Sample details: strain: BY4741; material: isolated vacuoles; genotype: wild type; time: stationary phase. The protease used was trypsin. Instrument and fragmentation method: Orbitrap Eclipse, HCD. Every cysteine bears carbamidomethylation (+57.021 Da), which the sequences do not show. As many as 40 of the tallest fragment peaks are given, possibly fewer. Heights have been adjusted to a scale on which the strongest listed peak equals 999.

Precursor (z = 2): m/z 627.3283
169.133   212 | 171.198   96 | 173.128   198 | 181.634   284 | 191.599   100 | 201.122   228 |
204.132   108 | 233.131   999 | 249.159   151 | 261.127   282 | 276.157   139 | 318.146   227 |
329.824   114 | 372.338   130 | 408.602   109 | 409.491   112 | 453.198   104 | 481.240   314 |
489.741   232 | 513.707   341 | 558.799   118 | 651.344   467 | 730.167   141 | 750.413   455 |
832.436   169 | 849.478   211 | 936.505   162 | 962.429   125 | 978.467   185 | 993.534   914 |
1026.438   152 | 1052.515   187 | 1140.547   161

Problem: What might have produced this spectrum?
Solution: M(ox)IGSVVGIYNGK [0.99]

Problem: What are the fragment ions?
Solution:
m/z 204.132: y(2)
m/z 233.131: a(2)
m/z 261.127: b(2)
m/z 318.146: b(3)
m/z 481.240: y(4)
m/z 651.344: y(6)
m/z 750.413: y(7)
m/z 849.478: y(8)
m/z 936.505: y(9)
m/z 993.534: y(10)

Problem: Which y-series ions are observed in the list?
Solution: y2, y4, y6, y7, y8, y9 and y10.

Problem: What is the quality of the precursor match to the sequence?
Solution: A theoretical m/z of 627.3316 puts the error at -5.2 ppm.

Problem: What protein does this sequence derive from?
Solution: Small ribosomal subunit protein uS19 (RPS15, Q01855), residues 89 to 100.